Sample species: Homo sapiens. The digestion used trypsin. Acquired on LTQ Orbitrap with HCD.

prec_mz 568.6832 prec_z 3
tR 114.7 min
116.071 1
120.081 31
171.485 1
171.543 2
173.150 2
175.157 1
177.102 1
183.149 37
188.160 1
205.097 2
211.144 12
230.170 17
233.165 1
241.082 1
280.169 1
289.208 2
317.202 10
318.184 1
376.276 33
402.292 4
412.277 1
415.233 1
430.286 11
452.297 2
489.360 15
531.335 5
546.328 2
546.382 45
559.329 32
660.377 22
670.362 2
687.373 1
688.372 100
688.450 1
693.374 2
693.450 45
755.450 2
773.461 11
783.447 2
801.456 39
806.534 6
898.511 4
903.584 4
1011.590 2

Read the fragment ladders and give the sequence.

The precursor has m/z 568.6832 and charge 3+, which gives a neutral mass of 1703.028 Da.

Here is the y series, read from the C-terminus and starting from water plus a proton (19.018):
y1 376.276: +357.258 = K(+229.16)
y2 489.360: +113.084 = L/I
y3 546.382: +57.022 = G
y4 693.450: +147.068 = F
y5 806.534: +113.084 = L/I
y6 903.584: +97.050 = P
Subtracting the last y ion from MH+: 800.45 = residues not identified by this step

The b-ion series, read from the N-terminus, with a start of 1.007 (one proton):
b1 317.202: +316.195 = S with the terminal +229.16
b2 430.286: +113.084 = L/I
b3 559.329: +129.043 = E
b4 688.372: +129.043 = E
b5 801.456: +113.084 = L/I
b6 898.511: +97.055 = P
b7 1011.590: +113.079 = L/I

We match the spectrum to (tmt)-SIEEIPIFGLK(tmt), calculated mass 1703.028 Da. Caveat: nothing in these steps tells L from I.

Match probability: 99%
Annotation: 120.081 is imm F, 177.102 is internal FG-CO, 183.149 is internal IP-CO, 205.097 is internal FG, 211.144 is internal IP, 230.170 is tag ion, 289.208 is a1, 317.202 is b1, 318.184 is internal IFG, 376.276 is y1, 402.292 is a2, 412.277 is b2-H2O, 415.233 is internal PIFG, 430.286 is b2, 452.297 is y6^2, 489.360 is y2, 531.335 is a3, 546.382 is y3, 559.329 is b3, 660.377 is a4, 670.362 is b4-H2O, 688.372 is b4, 693.450 is y4, 773.461 is a5, 783.447 is b5-H2O, 801.456 is b5, 806.534 is y5, 898.511 is b6, 903.584 is y6, 1011.590 is b7